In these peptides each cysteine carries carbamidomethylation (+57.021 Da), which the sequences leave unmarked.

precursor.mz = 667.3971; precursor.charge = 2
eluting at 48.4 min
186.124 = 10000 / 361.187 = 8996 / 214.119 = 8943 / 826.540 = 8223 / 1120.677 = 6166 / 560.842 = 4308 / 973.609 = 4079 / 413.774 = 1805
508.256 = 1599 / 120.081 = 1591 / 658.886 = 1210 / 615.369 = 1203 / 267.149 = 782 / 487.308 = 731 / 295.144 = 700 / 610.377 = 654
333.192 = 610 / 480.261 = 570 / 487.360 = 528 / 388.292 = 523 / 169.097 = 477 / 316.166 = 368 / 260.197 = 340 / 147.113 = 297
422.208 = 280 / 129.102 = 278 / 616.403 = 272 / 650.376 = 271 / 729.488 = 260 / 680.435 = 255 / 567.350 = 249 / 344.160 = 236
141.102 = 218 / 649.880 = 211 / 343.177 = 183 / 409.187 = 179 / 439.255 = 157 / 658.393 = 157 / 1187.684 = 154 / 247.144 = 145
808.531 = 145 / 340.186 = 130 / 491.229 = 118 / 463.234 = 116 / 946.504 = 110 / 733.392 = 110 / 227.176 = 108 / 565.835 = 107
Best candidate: NVFFPLEVKLK (prob. 99%)
Chemical formula: C66H104N14O15
Monoisotopic mass: 1332.7806 Da
Observed mass: 1332.780 Da
Stretches of unproven order: none
Fragment matches: F immonium at 120.081, y(1)-H2O at 129.102, y(1) at 147.113, a(2) at 186.124, b(2) at 214.119, int(VF) at 247.144, y(2) at 260.197, int(FF-CO) at 267.149, int(FF) at 295.144, a(3) at 333.192, int(PLE) at 340.186, b(3)-H2O at 343.177, b(3)-NH3 at 344.160, b(3) at 361.187, y(3) at 388.292, y(7)++ at 413.774, int(PLEV) at 439.255, a(4) at 480.261, y(8)++ at 487.308, y(4) at 487.360, b(4)-NH3 at 491.229, b(4) at 508.256, y(9)++ at 560.842, int(PLEVK) at 567.350, y(10)++ at 610.377, y(5) at 616.403, parent-H2O++ at 658.393, parent-NH3++ at 658.886, int(PLEVKL) at 680.435, y(6) at 729.488, y(7)-H2O at 808.531, y(7) at 826.540, b(8) at 946.504, y(8) at 973.609, y(9) at 1120.677, b(10) at 1187.684

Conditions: Experimental condition: run type: standard. Precursor fragmentation: HCD. No biological sample was used; the peptides were synthesised.